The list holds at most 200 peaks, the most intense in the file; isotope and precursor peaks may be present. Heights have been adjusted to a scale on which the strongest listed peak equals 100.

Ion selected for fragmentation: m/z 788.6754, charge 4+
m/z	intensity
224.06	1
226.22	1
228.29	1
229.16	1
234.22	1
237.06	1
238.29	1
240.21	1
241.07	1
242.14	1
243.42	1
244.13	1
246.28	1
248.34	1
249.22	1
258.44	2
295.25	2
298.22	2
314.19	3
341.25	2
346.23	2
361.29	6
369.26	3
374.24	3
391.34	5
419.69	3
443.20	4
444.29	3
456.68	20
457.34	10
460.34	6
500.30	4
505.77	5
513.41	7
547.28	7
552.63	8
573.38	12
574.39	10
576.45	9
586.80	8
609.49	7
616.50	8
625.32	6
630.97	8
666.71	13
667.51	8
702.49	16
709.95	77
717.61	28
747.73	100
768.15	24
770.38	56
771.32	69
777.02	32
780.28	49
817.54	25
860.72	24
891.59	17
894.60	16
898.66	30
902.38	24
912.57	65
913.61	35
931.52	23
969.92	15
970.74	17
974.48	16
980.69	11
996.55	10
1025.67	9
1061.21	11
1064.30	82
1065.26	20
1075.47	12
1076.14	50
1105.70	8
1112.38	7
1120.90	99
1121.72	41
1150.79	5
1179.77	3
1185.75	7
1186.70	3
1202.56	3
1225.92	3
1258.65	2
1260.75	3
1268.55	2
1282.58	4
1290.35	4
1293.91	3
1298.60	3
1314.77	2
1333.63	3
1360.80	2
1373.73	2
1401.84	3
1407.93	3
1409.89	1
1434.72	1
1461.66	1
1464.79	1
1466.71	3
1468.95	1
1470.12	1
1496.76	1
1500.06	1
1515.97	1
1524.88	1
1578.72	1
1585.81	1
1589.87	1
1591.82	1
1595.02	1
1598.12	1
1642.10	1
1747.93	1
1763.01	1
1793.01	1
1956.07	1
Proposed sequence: GKPGYEHLNEPLHILVEAELPIEIVDAR (very likely)
Modified residues: none; Calculated mass: 3150.6713 Da; Error: +0.4 ppm; Explained intensity: 48%; Bonds covered: 11 of 27; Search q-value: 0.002; Neutral mass: 3150.672 Da; Stretches of unproven order: G1-E6, H7-N9, E10-I14, L15-A18, P21-I22, A27-R28
Matched peaks: 361.29 -> y3 | 460.34 -> y4 | 573.38 -> y5 | 702.49 -> y6 | 912.57 -> y8 | 456.68 -> y8²⁺ | 1025.67 -> y9 | 513.41 -> y9²⁺ | 1260.75 -> y22²⁺ | 996.55 -> b9 | 1585.81 -> b14 | 666.71 -> b18³⁺ | 1064.30 -> b19²⁺ | 709.95 -> b19³⁺ | 1120.90 -> b20²⁺ | 747.73 -> b20³⁺ | 817.54 -> b22³⁺ | 1290.35 -> b23²⁺ | 860.72 -> b23³⁺ | 931.52 -> b25³⁺ | 969.92 -> b26³⁺ | 443.20 -> y4-NH3 | 894.60 -> y8-H2O | 913.61 -> y8 M+1

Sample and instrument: The origin of the sample is Arabidopsis thaliana. Digestion of the proteins employed trypsin. What were the spectra measured on? LTQ Orbitrap Velos. Low-resolution MS/MS; allow 0.5 m/z on fragment masses.